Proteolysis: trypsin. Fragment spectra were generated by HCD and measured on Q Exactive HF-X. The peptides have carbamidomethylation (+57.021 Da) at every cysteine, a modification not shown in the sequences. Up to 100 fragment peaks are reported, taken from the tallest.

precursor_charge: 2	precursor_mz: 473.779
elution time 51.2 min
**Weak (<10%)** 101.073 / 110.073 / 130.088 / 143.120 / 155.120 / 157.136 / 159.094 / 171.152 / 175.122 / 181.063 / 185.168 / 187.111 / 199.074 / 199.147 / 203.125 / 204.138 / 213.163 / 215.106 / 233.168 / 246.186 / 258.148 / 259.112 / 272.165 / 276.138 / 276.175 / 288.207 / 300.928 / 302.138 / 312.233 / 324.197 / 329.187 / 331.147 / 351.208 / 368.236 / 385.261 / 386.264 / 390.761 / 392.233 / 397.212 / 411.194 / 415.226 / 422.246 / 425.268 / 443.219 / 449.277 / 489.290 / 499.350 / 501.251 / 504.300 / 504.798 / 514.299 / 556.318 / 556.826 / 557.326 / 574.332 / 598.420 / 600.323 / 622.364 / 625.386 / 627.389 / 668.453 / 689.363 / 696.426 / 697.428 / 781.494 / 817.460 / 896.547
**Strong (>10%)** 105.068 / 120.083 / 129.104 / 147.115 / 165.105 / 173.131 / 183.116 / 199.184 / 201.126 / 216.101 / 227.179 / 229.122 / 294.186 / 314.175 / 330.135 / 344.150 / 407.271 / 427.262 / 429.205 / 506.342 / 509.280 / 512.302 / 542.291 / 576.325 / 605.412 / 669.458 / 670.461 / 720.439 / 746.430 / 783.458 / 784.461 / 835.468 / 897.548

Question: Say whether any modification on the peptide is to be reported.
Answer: None.

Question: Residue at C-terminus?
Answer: Residue: lysine (K).

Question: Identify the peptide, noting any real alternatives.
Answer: SLGLSGWVK
Reliability: 99%

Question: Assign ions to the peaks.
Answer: y1 (147.12), y2 (246.19), y4 (489.29), y5 (576.33), y7 (746.43), b2 (201.13), b3 (258.15), y1-H2O (129.10), y1-NH3 (130.09), b2-H2O (183.12), a2 (173.13), int SGW (331.15), imm W (159.09)

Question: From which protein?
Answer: acylphosphatase (acyP, A0A1D2LZE8, Brochothrix thermosphacta), residues 30 to 38.

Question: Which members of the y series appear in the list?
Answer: y1, y2, y4, y5 and y7.

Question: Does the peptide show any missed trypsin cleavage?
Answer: No site was missed.